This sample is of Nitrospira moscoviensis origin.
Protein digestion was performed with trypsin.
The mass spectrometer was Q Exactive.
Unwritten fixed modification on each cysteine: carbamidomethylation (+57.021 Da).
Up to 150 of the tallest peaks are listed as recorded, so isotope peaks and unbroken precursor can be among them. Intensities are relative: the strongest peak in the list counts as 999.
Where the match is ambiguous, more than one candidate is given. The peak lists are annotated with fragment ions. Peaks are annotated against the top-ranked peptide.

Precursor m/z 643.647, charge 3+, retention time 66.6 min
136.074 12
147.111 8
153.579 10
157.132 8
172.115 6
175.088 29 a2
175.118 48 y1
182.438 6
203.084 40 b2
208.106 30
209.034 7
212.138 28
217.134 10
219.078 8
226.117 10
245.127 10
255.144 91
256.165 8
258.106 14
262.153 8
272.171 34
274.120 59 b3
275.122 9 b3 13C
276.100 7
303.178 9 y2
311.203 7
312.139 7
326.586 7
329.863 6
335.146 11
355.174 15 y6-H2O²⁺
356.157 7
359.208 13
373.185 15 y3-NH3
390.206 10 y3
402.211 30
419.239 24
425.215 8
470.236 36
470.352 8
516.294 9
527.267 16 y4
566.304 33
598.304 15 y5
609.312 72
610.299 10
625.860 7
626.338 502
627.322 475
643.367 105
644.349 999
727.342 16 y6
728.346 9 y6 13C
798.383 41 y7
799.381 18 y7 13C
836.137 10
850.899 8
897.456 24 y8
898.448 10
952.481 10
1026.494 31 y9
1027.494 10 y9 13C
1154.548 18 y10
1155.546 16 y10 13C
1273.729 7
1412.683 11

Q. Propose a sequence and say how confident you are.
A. MAALMSGIQEVAEAHSQR
Posterior probability: 99%

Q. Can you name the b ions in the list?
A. b2 and b3.

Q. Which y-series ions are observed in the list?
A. y1, y2, y3, y4, y5, y6, y7, y8, y9 and y10.

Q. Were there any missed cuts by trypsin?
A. Count: 0.